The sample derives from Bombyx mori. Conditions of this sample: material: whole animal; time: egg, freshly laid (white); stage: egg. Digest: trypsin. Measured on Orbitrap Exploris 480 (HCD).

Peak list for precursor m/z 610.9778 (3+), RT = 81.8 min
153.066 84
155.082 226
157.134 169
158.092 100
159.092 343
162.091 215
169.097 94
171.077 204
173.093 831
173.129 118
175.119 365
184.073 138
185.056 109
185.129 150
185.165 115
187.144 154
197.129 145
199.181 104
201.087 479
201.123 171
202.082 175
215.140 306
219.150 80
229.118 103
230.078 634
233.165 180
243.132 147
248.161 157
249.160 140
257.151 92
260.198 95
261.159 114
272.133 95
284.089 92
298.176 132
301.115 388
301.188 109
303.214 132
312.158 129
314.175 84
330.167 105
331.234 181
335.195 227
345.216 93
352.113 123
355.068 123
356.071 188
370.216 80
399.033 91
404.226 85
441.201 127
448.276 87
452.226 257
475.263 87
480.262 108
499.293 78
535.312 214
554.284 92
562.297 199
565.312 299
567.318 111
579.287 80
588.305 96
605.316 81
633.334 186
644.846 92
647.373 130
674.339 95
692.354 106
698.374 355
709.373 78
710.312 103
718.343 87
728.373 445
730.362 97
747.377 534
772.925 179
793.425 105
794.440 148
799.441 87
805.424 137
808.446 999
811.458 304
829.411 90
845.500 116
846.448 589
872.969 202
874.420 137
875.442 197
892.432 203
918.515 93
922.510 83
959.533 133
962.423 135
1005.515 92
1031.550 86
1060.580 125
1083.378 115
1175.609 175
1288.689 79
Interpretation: NDALELDTIVNASGDRK
Confidence: 99%
Mods: none | Theoretical neutral mass: 1829.9119 Da | Bonds covered: 13 of 16 | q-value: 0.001 | Species: Bombyx mori | Precursor neutral mass: 1829.912 Da | Cleavage: one end was not made by the enzyme
Peak annotations: 230.078 [b2], 846.448 [y8], 747.377 [y7], 301.115 [b3], 562.297 [y5], 633.334 [y6], 1175.609 [y11], 202.082 [a2], 959.533 [y9], 303.214 [y2], 312.158 [int. LDT-H2O], 1060.580 [y10], 480.262 [y9^2], 330.167 [int. LDT], 588.305 [y11^2], 284.089 [b3-NH3], 644.846 [y12^2], 829.411 [y8-NH3], 475.263 [y4], 314.175 [int. ALE], 1288.689 [y12], 709.373 [y13^2]